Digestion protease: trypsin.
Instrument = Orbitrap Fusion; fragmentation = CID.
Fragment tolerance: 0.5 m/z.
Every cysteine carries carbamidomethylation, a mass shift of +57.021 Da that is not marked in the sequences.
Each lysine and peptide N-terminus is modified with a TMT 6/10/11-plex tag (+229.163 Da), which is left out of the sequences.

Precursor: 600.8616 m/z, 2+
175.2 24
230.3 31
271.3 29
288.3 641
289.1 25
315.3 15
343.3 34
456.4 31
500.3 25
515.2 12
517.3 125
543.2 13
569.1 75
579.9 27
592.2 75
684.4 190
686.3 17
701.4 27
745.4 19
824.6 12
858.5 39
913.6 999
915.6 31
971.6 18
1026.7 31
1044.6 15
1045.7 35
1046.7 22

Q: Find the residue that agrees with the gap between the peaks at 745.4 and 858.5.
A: With a residue mass of 113.1, leucine or isoleucine (L/I) matches the gap of 113.1.

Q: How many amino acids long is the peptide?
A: Number of residues: 8.

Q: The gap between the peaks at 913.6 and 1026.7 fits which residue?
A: They sit 113.1 apart, and that matches leucine or isoleucine (L/I) (residue mass 113.1).

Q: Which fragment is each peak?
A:
y1: 175.2
y2-NH3: 271.3
y2: 288.3
a1: 315.3
b1: 343.3
b2: 456.4
y4-NH3: 500.3
y4: 517.3
b4: 684.4
y6: 745.4
y7: 858.5
b6: 913.6
b7: 1026.7

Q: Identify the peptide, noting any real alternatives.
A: LLLDNDIR (high, 99%)

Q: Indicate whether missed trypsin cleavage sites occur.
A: None.